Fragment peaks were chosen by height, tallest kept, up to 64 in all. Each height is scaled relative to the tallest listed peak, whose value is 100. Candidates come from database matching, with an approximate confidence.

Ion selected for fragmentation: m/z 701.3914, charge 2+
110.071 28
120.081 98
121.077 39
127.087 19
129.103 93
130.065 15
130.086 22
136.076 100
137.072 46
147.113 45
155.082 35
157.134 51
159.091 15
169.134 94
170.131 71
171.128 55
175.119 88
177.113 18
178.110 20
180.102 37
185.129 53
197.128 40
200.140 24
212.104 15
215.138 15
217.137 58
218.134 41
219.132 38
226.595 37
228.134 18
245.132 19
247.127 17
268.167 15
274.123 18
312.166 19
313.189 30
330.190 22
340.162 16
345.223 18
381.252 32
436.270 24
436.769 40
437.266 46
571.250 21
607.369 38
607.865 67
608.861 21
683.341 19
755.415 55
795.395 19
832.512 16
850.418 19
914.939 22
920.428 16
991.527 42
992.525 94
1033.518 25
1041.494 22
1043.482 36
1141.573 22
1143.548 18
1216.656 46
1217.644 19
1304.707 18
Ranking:
1. PGGGATELTVSATLK: very likely, 85%
Formula: C60H104N16O22
Calculated mass: 1400.7511 Da
Mass error: +12.2 ppm
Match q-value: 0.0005
Order not shown by the fragments: G4-A5, T6-E7, T9-L14
Explained peaks: y1 = 147.11 | y8 = 832.51 | y14 = 1304.71 | b2 = 155.08 | b3 = 212.10 | b5 = 340.16 | b8 = 683.34 | y1-H2O = 129.10 | y1-NH3 = 130.09 | b2-H2O = 137.07 | a2 = 127.09 | a5 = 312.17

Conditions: The sample was prepared from Arabidopsis thaliana. Sample conditions: strain: Col-0; genotype: wild type; treatment: 15N metabolic labelling. Proteolysis: trypsin. The peptide ions were fragmented by HCD; the mass spectrometer was Orbitrap Exploris 240.